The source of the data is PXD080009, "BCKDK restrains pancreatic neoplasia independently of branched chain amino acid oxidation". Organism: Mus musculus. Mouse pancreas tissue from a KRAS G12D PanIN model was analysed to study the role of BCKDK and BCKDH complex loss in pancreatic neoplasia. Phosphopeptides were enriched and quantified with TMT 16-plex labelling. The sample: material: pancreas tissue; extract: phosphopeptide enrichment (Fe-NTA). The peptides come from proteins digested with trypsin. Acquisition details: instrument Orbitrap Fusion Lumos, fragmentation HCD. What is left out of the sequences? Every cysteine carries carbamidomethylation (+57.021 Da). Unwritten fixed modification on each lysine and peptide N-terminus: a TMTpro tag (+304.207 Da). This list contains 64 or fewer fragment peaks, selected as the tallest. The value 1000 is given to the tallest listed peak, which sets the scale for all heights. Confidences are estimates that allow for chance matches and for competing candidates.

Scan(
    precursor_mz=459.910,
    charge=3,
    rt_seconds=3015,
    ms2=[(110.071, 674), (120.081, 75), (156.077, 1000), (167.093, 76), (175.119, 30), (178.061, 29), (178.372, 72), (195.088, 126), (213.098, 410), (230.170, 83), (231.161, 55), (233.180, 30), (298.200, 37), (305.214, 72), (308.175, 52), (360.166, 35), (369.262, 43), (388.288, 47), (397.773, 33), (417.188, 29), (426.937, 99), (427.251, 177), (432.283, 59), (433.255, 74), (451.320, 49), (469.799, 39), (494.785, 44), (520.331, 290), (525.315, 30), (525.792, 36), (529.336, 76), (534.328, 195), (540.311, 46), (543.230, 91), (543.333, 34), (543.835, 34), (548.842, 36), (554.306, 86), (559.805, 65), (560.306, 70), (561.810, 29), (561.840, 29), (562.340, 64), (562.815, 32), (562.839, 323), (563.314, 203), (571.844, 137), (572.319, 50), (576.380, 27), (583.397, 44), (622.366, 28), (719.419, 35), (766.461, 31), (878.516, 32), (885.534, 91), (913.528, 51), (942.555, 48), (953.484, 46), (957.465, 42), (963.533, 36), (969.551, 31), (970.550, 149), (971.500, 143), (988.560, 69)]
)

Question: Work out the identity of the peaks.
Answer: 156.077 is y1, 213.098 is y2, 360.166 is y3, 417.188 is y4, 369.262 is b1²⁺, 397.773 is b2²⁺, 195.088 is y2-H2O, 543.230 is y6-H3PO4, 432.283 is b3-H3PO4²⁺, 534.328 is b5-H3PO4²⁺, 562.839 is b6-H3PO4²⁺, 427.251 is parent-H3PO4³⁺, 110.071 is imm. H, 120.081 is imm. F, 305.214 is intact tag

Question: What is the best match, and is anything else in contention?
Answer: KGS[+79.9663]GFGH
Match confidence: confident, 99%